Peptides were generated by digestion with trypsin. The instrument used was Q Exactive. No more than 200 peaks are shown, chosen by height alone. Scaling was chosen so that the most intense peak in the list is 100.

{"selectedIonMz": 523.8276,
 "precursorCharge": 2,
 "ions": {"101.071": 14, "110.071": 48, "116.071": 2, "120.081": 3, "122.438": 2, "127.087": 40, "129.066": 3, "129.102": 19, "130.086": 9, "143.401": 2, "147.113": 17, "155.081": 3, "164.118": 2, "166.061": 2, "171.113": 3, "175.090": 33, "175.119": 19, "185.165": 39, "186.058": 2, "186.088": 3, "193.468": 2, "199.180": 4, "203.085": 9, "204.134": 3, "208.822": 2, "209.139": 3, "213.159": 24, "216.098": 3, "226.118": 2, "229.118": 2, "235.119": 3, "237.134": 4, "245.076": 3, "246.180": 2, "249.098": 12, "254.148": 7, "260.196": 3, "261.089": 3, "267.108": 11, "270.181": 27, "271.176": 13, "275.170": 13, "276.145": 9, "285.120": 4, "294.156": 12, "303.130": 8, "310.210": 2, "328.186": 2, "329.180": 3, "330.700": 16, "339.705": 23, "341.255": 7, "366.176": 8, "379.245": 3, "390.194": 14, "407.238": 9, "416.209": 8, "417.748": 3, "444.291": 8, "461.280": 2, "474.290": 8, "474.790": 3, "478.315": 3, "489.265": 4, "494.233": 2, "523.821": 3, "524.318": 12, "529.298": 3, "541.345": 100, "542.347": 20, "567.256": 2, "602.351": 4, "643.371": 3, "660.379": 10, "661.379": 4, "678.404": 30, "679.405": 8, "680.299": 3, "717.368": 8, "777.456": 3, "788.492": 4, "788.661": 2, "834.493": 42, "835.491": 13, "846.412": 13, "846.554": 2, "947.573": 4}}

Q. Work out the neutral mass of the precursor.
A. 1045.641 Da, from (m/z − 1.00728) × 2.

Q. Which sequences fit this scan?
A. VLGVHPGVLR
Confidence: secure, 99%

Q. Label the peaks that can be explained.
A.
ion	m/z
y5	541.345
H immonium	110.071
y8	834.493
int(PG-CO)	127.087
a2	185.165
y6	678.404
b3	270.181
b2	213.159
y6++	339.705
y5 isotope	542.347
y1	175.119
y8 isotope	835.491
y5++	271.176
int(GVH)	294.156
b7	660.379
int(LGVH)	407.238
y9++	474.290
y4	444.291
y6 isotope	679.405
int(PGV)	254.148
b7 isotope	661.379
int(VH)	237.134
y9	947.573
int(PG)	155.081
int(HP)	235.119
y9++ isotope	474.790
int(LG)	171.113
y8++	417.748
int(VH-CO)	209.139

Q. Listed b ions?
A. b2, b3 and b7.

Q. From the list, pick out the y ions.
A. y1, y4, y5, y6, y8 and y9.

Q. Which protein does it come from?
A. Fatty acid synthase subunit beta (cel-2, V5IMJ4), residues 267 to 276.